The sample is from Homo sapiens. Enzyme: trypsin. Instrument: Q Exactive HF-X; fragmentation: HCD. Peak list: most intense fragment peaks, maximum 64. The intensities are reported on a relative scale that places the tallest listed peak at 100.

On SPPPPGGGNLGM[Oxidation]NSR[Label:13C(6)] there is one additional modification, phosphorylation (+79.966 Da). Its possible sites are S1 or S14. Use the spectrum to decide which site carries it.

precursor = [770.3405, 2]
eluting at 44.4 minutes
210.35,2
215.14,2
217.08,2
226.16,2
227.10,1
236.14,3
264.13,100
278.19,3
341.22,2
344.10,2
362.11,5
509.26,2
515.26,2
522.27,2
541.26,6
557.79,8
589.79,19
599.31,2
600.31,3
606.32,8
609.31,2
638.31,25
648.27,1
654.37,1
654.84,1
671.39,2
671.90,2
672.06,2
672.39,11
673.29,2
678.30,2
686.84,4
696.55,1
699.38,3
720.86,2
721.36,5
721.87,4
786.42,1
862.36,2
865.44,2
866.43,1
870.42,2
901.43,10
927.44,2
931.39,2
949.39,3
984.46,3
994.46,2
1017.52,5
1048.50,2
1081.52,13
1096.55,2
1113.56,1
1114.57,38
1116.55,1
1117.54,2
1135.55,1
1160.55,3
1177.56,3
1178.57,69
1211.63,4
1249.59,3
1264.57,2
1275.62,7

Looking at y_12^2 at 589.79, y_13^2 at 638.31 and y_12 at 1178.57, the match is with S1, not with S14. The modification is on S1: S[Phospho]PPPPGGGNLGM[Oxidation]NSR[Label:13C(6)].

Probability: 99%
Fragment matches: b_3-H3PO4 264.13 | y_12 1178.57 | y_12-CH4SO 1114.57 | y_13^2 638.31 | y_12^2 589.79 | y_11 1081.52 | y_13-CH4SO^2 606.32 | y_12-CH4SO^2 557.79 | y_13 1275.62 | y_11^2 541.26 | y_11-CH4SO 1017.52 | b_3 362.11 | y_13-CH4SO 1211.63 | y_14^2 686.84 | y_10 984.46 | y_12-H2O 1160.55 | y_8 870.42 | b_3-H2O 344.10 | y_9 927.44 | y_11-CH4SO^2 509.26 | y_5-CH4SO 522.27 | b_6-H3PO4 515.26 | y_14-CH4SO^2 654.84